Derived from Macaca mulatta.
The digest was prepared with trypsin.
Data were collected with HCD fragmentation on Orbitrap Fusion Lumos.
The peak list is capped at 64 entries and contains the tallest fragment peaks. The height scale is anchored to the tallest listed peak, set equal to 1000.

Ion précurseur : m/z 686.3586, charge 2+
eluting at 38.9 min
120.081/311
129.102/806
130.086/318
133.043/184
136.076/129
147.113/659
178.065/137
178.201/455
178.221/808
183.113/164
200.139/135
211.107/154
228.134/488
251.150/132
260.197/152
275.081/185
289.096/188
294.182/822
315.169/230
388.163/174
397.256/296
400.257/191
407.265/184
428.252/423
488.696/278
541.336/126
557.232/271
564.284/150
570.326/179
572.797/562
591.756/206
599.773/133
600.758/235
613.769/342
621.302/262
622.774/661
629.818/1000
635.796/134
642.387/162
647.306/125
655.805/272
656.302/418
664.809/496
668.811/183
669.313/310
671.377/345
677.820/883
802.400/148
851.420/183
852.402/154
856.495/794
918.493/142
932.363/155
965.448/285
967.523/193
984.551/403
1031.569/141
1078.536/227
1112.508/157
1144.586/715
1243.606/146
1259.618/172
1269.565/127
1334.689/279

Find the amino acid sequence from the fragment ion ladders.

Charge 2+ and m/z 686.3586 put the neutral mass of the precursor at 1370.703 Da.

y series, C-terminal end first, starting from the mass of water plus a proton (19.018):
y1 147.113: +128.095 = K
y2 294.182: +147.069 = F
y3 407.265: +113.083 = L/I
y4 570.326: +163.061 = Y
y5 671.377: +101.051 = T
y7 856.495: +185.118 = tentatively G + K, order unknown
y8 984.551: +128.056 = Q
y9 1144.586: +160.035 = C(+57.02)
Delta (MH+ - last y): 227.12 = tentatively A + R, or L/I + N, or Q + V, order unknown

b ions in order from the N-terminus, measured from a proton (1.007):
b2 228.134: +227.127 = tentatively A + R, or L/I + N, or Q + V, order unknown
b3 388.163: +160.029 = C(+57.02)
b ion 965.448: +577.285 = an unread stretch
b ion 1078.536: +113.088 = L/I
Between the last b ion and the whole peptide (MH+ - H2O): 275.16 = tentatively F + K, order unknown

Result: [gap 227.127]C(cam)Q[gap 185.118]TYLFK, incomplete where a mass is shown. Mass does not tell L from I, so L stands for either.

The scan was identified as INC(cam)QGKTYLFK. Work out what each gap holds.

IN accounts for the 227.127 gap (calc. 227.127).
GK accounts for the 185.118 gap (calc. 185.116).
Total: 1370.702 Da calculated, 1370.703 Da from the precursor.

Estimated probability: 99%
Matched peaks: {"147.113": "y1", "294.182": "y2", "407.265": "y3", "570.326": "y4", "671.377": "y5", "856.495": "y7", "984.551": "y8", "1144.586": "y9", "572.797": "y9^2", "629.818": "y10^2", "228.134": "b2", "388.163": "b3", "965.448": "b8", "1078.536": "b9", "129.102": "y1-H2O", "130.086": "y1-NH3", "967.523": "y8-NH3", "564.284": "y9-NH3^2", "621.302": "y10-NH3^2", "211.107": "b2-NH3", "200.139": "a2", "275.081": "NC(cam) internal", "289.096": "C(cam)Q internal", "120.081": "F immonium", "133.043": "C(cam) immonium", "136.076": "Y immonium"}